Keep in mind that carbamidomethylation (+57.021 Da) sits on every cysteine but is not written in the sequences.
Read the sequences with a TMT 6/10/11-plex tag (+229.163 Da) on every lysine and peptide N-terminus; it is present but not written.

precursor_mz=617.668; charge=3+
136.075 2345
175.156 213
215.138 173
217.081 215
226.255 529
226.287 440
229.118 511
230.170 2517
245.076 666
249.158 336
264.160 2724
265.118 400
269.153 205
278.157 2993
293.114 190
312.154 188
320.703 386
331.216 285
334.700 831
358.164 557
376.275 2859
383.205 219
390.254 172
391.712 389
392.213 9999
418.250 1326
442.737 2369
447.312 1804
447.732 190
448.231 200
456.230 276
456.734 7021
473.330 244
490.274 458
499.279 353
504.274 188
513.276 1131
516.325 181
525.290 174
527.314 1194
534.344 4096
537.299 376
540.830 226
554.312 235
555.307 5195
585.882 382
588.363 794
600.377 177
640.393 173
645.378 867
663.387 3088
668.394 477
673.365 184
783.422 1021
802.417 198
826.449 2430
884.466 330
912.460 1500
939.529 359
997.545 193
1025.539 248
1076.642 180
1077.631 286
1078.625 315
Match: TSHIDELYESAK
Certainty: 99%
PTMs: only the fixed ones; Chemical formula: C76[13C]8H133N17[15N]2O27; Explained intensity: 82%; Cleavages seen: 11 of 11; Organism: Homo sapiens; Neutral mass: 1849.982 Da; Peptide ends: one end was not made by the enzyme; Stretches of unproven order: none
Peak annotations: 136.075 imm(Y); 217.081 internal ES; 229.118 internal ID; 230.170 tag ion; 245.076 internal DE; 265.118 internal YE-CO; 269.153 b3-H2O++; 278.157 b3++; 293.114 internal YE; 331.216 b1; 334.700 b4++; 376.275 y1; 383.205 b5-H2O++; 390.254 a2; 392.213 b5++; 418.250 b2; 447.312 y2; 447.732 b6-H2O++; 448.231 b6-H2O++ iso1; 456.734 b6++; 504.274 b7-H2O++; 513.276 b7++; 527.314 a3; 534.344 y3; 537.299 b3-H2O; 555.307 b3; 640.393 a4; 645.378 y4-H2O; 663.387 y4; 668.394 b4; 783.422 b5; 826.449 y5; 884.466 a6; 912.460 b6; 939.529 y6; 997.545 a7; 1025.539 b7

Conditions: The specimen is from Homo sapiens. Sample details: strain: SaOS-2; material: osteosarcoma cells; tmt mix: MST4 overexpression and empty vector control, three replicates each. Protease for the digest: trypsin. Acquisition: HCD on Orbitrap Fusion.